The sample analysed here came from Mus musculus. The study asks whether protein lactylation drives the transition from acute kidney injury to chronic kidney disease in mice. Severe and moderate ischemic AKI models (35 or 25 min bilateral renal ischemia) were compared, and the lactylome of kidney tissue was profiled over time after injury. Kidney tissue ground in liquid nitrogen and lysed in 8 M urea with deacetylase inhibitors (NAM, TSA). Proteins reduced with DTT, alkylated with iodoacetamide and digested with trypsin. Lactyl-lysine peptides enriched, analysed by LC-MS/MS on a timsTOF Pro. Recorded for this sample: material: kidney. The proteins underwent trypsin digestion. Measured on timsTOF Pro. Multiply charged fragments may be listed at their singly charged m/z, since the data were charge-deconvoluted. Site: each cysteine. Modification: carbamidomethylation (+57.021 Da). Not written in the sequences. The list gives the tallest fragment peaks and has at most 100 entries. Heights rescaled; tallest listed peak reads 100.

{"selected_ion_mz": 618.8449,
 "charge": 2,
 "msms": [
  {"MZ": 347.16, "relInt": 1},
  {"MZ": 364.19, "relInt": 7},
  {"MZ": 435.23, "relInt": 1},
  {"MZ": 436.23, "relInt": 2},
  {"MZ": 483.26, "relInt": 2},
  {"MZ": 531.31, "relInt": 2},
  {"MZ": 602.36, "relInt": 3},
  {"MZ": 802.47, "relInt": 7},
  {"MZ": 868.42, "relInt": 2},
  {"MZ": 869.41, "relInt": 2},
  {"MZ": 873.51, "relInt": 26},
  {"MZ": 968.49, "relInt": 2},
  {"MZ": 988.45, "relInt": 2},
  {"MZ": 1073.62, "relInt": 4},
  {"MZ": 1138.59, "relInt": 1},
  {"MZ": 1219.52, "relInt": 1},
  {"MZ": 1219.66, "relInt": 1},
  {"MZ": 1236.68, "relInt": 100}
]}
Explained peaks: 347.16 is b2-NH3 | 364.19 is b2 | 531.31 is y5 | 602.36 is y6 | 802.47 is y8 | 873.51 is y9 | 1073.62 is y10 | 1236.68 is parent
Putative IDs: {"YK(lac)ASIAALEAK": "probable, 90%"}
Modifications: lactylation on K2
Calculated mass: 1235.6762 Da
Bond coverage: 5 of 10
Protein: Myosin-9 (Myh9, Q8VDD5)
Location: 1805-1815
Species: Mus musculus
Order not fixed by the main ion series: S4-I5, A7-K11